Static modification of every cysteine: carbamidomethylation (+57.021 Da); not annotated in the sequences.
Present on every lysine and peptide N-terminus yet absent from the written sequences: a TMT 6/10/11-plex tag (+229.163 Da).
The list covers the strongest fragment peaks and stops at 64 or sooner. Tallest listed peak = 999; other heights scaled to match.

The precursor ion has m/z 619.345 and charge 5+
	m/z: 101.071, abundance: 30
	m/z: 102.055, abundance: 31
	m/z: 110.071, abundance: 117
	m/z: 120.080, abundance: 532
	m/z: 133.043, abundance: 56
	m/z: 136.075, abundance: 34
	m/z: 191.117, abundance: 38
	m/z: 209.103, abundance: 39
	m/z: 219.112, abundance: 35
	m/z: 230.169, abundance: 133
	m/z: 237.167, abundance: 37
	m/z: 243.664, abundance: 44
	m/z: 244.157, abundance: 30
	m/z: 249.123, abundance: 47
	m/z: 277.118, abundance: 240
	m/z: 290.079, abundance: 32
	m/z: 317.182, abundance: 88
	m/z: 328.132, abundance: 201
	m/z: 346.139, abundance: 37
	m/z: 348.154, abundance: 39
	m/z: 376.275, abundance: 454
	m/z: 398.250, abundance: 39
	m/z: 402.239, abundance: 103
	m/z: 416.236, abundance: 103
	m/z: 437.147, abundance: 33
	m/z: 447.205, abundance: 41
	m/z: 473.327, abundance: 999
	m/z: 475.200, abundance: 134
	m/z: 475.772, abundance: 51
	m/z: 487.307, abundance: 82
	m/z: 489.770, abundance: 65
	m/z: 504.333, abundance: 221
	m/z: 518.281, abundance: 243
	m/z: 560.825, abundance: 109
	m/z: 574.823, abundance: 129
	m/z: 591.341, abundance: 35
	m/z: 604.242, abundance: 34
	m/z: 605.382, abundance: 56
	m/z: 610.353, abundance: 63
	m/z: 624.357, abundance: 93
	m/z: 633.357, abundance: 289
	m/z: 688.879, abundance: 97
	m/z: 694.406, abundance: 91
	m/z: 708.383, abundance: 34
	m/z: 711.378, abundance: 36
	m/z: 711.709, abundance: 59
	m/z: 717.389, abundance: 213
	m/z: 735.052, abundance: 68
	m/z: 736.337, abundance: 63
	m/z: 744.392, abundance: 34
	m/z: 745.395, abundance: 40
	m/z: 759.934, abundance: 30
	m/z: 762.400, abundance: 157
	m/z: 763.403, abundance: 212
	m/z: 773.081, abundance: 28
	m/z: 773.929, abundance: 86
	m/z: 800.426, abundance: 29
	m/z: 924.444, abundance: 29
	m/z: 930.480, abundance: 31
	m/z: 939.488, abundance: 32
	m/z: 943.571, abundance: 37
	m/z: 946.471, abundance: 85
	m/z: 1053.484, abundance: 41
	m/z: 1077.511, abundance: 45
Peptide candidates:
1. VIHDHFGIVEGLM[Oxidation]TTVHAITATQK, probability 0.99
Chemical formula: C133[13C]8H228N34[15N]2O39S | Calculated monoisotopic mass: 3091.6894 Da | Bonds covered: 14 of 23 | From protein: Glyceraldehyde-3-phosphate dehydrogenase (GAPDH, Q9N2D5) | Protein's organism: Felis catus | Neutral mass: 3091.689 Da
Assigned peaks: 101.071 Imm-Q | 102.055 Imm-E | 110.071 Imm-H | 120.080 Imm-F | 209.103 int HA | 230.169 cleaved tag | 244.157 y2-17(2+) | 376.275 y1 | 416.236 b5(2+) | 487.307 y2-17 | 489.770 b6(2+) | 504.333 y2 | 518.281 b7(2+) | 574.823 b8(2+) | 605.382 y3 | 624.357 b9(2+) | 688.879 b10(2+) | 694.406 b4 | 708.383 b11-18(2+) | 711.378 b17(3+) | 711.709 b17(3+) 13C | 717.389 b11(2+) | 735.052 b18(3+) | 773.929 b12(2+) | 939.488 b15-18(2+) | 943.571 y7-18

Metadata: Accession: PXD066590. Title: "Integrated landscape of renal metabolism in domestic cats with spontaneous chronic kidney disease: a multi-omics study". The sample originates from Felis catus. The sample: material: kidney cortex. Protease: trypsin. Instrument | Orbitrap Fusion Lumos.